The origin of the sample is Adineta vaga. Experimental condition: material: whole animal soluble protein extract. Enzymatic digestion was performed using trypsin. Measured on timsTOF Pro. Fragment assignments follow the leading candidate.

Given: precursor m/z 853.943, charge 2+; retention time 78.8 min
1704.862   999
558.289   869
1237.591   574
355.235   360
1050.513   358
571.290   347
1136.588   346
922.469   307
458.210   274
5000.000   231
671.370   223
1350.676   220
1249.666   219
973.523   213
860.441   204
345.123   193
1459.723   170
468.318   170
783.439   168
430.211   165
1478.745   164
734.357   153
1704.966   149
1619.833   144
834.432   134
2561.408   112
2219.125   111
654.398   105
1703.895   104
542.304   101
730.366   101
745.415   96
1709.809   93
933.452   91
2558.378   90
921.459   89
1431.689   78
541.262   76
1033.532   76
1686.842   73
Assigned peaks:
b3 345.123
a4 430.211
b4 458.210
b5 571.290
b6 734.357
y7 745.415
y8 860.441
y9 973.523
y10 1136.588
y11 1249.666
y14 1619.833
Peptide candidates:
  SPC[Carbamidomethyl]IIYIDEIDAIGK (prob. 99%)
PTMs: carbamidomethylation on C3
Elemental formula: C76H123N17O25S
Theoretical neutral mass: 1705.8597 Da
Intensity explained: 27%
Bond coverage: 7 of 14
Observed mass: 1705.871 Da